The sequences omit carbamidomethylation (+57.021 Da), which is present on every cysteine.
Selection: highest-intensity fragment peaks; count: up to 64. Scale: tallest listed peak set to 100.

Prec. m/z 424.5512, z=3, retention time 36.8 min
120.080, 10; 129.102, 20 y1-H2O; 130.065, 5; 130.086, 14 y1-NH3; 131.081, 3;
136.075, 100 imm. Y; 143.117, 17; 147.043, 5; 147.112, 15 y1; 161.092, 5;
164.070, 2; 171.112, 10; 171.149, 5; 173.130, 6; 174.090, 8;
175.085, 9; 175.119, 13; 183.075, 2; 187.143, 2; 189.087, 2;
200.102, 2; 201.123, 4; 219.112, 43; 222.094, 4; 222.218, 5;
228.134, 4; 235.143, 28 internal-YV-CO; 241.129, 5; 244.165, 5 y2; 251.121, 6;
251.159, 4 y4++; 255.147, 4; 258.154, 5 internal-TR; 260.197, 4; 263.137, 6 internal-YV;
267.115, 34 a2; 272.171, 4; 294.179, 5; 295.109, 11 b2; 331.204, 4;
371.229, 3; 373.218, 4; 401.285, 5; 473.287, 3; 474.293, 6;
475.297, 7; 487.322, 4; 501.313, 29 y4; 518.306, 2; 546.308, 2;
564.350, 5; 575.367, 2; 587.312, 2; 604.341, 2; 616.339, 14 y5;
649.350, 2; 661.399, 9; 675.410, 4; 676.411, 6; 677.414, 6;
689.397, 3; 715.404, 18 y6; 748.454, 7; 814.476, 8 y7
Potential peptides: {"YMYVVDTRPK": "secure, 99%"}
Modifications: none; Molecular formula: C58H90N14O16S; Calculated mass: 1270.6380 Da; Intensity explained: 52%; Bond coverage: 7 of 9; Source protein: Phosphatidylinositol-3,5-bisphosphate 3-phosphatase MTMR6 (Mtmr6, Q8VE11); Precursor neutral mass: 1270.632 Da; Residues whose order the peaks leave open: Y1-M2, T7-R8

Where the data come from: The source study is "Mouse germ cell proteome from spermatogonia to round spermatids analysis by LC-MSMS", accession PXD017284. The sample material stems from Mus musculus. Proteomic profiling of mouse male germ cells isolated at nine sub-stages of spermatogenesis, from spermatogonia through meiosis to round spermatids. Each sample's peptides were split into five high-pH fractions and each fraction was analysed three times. Sample conditions: material: male germ cells; fraction: fraction 4. The proteins were cleaved with trypsin. The peptide ions were fragmented by HCD; the mass spectrometer was Q Exactive HF.